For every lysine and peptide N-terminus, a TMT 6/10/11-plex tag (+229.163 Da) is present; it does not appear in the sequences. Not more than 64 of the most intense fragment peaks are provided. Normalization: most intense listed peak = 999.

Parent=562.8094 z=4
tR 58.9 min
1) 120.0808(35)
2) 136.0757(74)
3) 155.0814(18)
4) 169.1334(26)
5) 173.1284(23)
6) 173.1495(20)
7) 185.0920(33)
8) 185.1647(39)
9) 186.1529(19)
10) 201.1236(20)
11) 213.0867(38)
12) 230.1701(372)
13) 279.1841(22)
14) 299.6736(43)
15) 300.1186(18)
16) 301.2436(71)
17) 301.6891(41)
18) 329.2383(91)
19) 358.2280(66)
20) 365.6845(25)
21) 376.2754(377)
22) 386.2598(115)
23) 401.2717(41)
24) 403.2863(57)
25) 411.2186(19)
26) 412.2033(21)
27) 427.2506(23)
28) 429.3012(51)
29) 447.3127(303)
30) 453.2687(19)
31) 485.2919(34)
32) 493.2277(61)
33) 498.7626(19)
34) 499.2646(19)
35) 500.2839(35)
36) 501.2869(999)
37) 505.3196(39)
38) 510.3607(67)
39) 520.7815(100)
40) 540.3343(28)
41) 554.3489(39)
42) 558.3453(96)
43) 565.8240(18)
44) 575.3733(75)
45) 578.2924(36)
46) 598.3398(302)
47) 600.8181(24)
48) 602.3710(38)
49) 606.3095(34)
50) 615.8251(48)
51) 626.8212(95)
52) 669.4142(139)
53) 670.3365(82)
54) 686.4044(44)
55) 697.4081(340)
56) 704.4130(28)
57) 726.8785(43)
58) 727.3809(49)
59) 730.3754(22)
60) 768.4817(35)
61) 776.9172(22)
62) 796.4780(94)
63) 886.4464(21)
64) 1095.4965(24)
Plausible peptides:
- VGDPVVISPDVTNEQAK plus a sodium ion in place of a proton (+21.982 Da), site not determined (90%)
Source protein: thioredoxin-dependent peroxiredoxin (KIW84_072235, A0A9D4ZWX1)
Protein positions: 188-204
Organism: Pisum sativum
Peaks accounted for:
- 501.2869: b(3)
- 376.2754: y(1)
- 230.1701: whole tag
- 697.4081: b(5)
- 447.3127: y(2)
- 598.3398: b(4)
- 669.4142: a(5)
- 386.2598: b(2)
- 558.3453: y(3)-NH3
- 626.8212: y(9)++
- 796.4780: b(6)
- 329.2383: b(1)
- 670.3365: y(10)++
- 575.3733: y(3)
- 301.2436: a(1)
- 429.3012: y(2)-H2O
- 727.3809: y(11)++ 13C
- 686.4044: y(4)-H2O
- 726.8785: y(11)++
- 213.0867: internal DP
- 578.2924: y(8)++
- 768.4817: a(6)
- 185.0920: internal SP
- 704.4130: y(4)
- 173.1284: internal IS-CO
- 201.1236: internal IS

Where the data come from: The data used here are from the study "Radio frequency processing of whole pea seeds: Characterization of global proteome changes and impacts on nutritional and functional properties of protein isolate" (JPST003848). Sample source (organism): Lathyrus oleraceus subsp. oleraceus. Protease used: trypsin. Measured on Q Exactive (HCD).